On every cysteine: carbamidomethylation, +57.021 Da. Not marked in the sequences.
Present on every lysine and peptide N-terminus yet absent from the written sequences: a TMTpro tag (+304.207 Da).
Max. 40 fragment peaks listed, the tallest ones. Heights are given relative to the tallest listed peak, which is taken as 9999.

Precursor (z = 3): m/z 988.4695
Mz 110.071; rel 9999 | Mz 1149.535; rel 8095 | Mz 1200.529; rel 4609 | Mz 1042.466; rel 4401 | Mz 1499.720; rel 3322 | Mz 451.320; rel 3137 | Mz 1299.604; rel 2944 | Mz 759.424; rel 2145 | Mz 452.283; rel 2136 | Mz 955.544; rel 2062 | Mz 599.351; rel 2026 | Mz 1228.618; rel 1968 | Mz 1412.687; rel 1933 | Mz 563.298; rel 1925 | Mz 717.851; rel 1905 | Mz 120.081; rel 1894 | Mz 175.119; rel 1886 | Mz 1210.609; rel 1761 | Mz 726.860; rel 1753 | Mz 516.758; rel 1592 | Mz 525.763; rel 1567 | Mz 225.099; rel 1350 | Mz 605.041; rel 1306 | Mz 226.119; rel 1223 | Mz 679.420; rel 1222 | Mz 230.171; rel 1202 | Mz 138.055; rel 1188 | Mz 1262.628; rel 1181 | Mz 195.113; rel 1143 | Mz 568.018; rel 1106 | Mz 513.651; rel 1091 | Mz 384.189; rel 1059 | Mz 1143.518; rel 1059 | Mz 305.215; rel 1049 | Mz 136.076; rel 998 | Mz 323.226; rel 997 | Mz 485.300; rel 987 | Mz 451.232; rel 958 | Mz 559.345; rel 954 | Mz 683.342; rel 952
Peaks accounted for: 175.119 y1 | 1042.466 y8 | 1143.518 y9 | 1200.529 y10 | 1299.604 y11 | 1412.687 y12 | 1499.720 y13 | 452.283 b1 | 599.351 b2 | 384.189 y3-NH3 | 1228.618 b9-H3PO4 | 683.342 b10-H3PO4 2+ | 726.860 b11-H3PO4 2+ | 225.099 int(HS) | 110.071 imm H | 120.081 imm F | 136.076 imm Y | 305.215 whole tag
Possible sequences:
1) FFSS[+79.9663]ETTAAHSLVGTPYYMSPER selected as M+1, 90%
Formula: C124[13C]7H194N29[15N]2O43PS
Calculated monoisotopic mass: 2961.3581 Da
Bond coverage: 9 of 22
Measured neutral mass: 2962.387 Da (M+1 peak)
Residues the ladder does not order: S3-H10, P16-E22

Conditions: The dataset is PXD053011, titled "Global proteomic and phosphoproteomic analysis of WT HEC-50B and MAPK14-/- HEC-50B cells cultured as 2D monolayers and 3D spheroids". Sample source (organism): Homo sapiens. The study asks how 3D spheroid culture, which mimics malignant peritoneal effusion, changes the proteome and phosphoproteome of high grade endometrial carcinoma cells, and whether the kinase MAPK14 (p38a) is needed for these changes. Wild type and MAPK14 knockout HEC-50B cells were grown as 2D monolayers or 3D spheroids for 12 days in biological triplicate, then TMTpro 16plex labelled and pooled. These runs are the phosphopeptide-enriched fractions of the pooled plex. CSK lysis, reduction/alkylation, LysC/trypsin digestion, TMTpro 16plex labelling, pooling, high pH reversed-phase fractionation, Fe-NTA phosphopeptide enrichment; nanoLC on Aurora C18, 100 min gradient, Orbitrap Exploris 480 turboTMTpro, HCD. Recorded for this sample: strain: HEC-50B; material: cells; time: 12 days culture; extract: phosphopeptides (Fe-NTA enrichment); mixed conditions: wild type and MAPK14 knockout, 2D monolayer and 3D spheroid; fraction: 4. The peptides come from proteins digested with trypsin. Acquisition details: instrument Orbitrap Exploris 480, fragmentation HCD.